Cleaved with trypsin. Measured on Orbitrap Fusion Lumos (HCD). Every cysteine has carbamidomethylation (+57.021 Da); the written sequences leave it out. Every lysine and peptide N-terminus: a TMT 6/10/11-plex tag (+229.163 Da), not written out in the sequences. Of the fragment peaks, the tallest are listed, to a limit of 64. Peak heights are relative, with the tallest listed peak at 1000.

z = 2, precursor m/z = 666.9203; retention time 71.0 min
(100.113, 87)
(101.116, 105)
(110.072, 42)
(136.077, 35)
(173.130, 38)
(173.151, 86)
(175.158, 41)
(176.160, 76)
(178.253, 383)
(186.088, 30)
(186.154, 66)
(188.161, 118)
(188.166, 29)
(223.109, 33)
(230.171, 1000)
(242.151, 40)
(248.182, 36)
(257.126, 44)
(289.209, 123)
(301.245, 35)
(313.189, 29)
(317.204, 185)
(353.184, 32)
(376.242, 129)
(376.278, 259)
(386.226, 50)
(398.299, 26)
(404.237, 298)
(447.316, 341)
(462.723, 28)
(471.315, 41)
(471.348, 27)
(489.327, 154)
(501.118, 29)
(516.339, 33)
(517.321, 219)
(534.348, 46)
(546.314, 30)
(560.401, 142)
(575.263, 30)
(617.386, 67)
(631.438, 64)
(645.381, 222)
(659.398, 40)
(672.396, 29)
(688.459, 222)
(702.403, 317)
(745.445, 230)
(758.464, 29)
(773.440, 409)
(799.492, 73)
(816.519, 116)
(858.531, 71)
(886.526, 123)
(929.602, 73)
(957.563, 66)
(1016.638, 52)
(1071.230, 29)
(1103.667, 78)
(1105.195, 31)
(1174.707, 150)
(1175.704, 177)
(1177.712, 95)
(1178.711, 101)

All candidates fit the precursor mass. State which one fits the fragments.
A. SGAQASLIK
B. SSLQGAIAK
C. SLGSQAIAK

SSLQGAIAK (B). Matches among the b and y ions: 4 for A, 16 for B and 10 for C.

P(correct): 99%
Marked peaks: 230.171 (intact tag) | 773.440 (b(6)+) | 447.316 (y(2)+) | 702.403 (b(5)+) | 404.237 (b(2)+) | 376.278 (y(1)+) | 745.445 (a(6)+) | 688.459 (y(5)+) | 645.381 (b(4)+) | 517.321 (b(3)+) | 317.204 (b(1)+) | 489.327 (a(3)+) | 560.401 (y(3)+) | 376.242 (a(2)+) | 289.209 (a(1)+) | 886.526 (b(7)+) | 816.519 (y(6)+) | 799.492 (y(6)-NH3+) | 929.602 (y(7)+) | 858.531 (a(7)+) | 617.386 (a(4)+) | 957.563 (b(8)+) | 631.438 (y(4)+) | 1016.638 (y(8)+) | 386.226 (b(2)-H2O+) | 257.126 (int(QGA)) | 242.151 (int(LQ)) | 186.088 (int(QG)) | 313.189 (int(GAIA))